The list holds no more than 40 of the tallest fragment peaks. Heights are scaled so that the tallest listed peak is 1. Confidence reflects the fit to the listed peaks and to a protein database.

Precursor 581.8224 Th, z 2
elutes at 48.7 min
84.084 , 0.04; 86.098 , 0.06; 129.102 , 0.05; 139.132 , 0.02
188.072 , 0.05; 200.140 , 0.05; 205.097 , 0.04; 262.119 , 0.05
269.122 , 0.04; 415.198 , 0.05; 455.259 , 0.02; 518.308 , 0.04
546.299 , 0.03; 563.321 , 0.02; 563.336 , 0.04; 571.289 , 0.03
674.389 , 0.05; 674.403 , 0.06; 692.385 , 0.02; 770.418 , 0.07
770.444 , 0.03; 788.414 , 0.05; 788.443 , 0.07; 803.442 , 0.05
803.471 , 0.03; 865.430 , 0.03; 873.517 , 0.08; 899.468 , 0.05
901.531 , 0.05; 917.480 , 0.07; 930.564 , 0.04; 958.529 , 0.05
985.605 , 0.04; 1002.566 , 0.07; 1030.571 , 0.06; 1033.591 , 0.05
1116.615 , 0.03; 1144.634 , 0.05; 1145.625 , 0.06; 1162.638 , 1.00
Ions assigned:
205.097,y1+
262.119,y2+
1033.591,y8+
546.299,b4+
674.403,b5+
788.443,b6+
901.531,b7+
958.529,b8+
269.122,b2-NH3+
770.418,b6-H2O+
518.308,a4+
1162.638,precursor+
86.098,L/I immonium
Leading candidate: ERFLKNIGW
P(correct): 0.99
Other candidates: n/a
Molecular formula: C55H83N15O13
Precursor mass error: +0.7 ppm
Explained intensity: 58%
Bond coverage: 6 of 8
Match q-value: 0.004
From protein: Immediate early response 3-interacting protein 1 (IER3IP1, Q9Y5U9)
Location: 25-33
Measured neutral mass: 1161.630 Da

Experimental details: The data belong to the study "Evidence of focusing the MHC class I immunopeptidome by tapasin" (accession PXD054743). Derived from Homo sapiens. The analysis was done without digesting the sample with a protease. Instrument for these spectra: TripleTOF 5600.